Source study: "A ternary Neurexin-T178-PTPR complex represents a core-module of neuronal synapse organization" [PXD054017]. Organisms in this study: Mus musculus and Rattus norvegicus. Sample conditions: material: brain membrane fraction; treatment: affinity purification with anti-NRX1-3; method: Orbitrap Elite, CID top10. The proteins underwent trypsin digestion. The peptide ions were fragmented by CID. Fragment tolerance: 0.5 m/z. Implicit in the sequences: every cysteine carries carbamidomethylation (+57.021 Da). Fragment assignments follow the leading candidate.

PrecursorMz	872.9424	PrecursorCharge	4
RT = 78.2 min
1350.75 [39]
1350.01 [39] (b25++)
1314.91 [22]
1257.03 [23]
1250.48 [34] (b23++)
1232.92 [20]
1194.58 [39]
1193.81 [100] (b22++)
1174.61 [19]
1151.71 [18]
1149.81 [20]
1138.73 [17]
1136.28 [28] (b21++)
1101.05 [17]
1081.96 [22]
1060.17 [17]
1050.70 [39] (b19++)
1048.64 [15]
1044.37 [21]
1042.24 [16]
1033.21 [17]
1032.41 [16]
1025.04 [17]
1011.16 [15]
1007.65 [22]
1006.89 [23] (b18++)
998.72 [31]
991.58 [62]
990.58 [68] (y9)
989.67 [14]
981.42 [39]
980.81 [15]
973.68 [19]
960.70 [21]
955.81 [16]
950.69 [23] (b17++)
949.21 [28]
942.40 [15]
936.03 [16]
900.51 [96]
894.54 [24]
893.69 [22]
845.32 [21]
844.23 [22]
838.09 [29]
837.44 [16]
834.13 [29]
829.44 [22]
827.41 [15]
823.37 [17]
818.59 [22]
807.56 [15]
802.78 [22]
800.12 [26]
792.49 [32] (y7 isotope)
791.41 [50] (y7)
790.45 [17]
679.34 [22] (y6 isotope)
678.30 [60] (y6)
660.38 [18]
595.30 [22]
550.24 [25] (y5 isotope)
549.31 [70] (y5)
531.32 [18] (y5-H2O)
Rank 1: SVSQGLTWTWSSLHTLDLSGNDIQAIEPGTFK [90%]
Modified residues: none
Theoretical neutral mass: 3487.7260 Da
Precursor error: +4.2 ppm
Backbone bonds with an ion: 9 of 31
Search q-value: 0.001
Measured neutral mass: 3487.740 Da
Order not shown by the fragments: S1-D17, G20-N21, Q24-A25, P28-K32